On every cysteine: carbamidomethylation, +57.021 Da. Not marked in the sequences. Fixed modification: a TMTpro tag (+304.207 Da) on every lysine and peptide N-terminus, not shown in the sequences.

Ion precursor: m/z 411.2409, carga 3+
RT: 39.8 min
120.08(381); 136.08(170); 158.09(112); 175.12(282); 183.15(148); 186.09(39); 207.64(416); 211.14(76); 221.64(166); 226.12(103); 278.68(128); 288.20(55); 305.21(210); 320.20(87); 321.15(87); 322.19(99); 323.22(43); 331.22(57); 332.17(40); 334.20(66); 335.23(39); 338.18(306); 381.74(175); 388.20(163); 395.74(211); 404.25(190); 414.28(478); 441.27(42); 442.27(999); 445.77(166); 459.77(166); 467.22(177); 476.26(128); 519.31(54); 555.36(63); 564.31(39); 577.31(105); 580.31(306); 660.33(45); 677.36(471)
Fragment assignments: 136.08 -> imm Y, 158.09 -> y1-NH3, 175.12 -> y1, 183.15 -> internal LP-CO, 211.14 -> internal LP, 221.64 -> b1 2+, 305.21 -> tag ion, 321.15 -> y2-NH3, 338.18 -> y2, 414.28 -> a1, 442.27 -> b1, 467.22 -> y3, 555.36 -> b2, 580.31 -> y4, 660.33 -> y5-NH3, 677.36 -> y5
Putative peptide: HLPLEYR
ID confidence: almost certain, 99%
Other contenders: none found
Molecular formula: C51[13C]7H91N13[15N]2O14 | Theoretical neutral mass: 1230.7045 Da | Matched intensity: 58% | Backbone bonds with an ion: 6 of 6 | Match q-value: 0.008 | Protein: Centromere protein T (CENPT, Q96BT3) | Protein positions: 538-544 | Observed mass: 1230.701 Da | Residues the ladder does not order: none

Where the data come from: Material from Homo sapiens was analysed. Conditions of this sample: strain: SK-N-BE(2)C; material: cells; medium: DMEM with 10% fetal bovine serum; mixed conditions: Regorafenib vs DMSO vehicle, DHODH shRNA knockdown vs LacZ control; fraction: fraction 7. Peptides were generated by digestion with trypsin. Tandem mass spectra were obtained on Orbitrap Fusion Lumos by means of HCD fragmentation.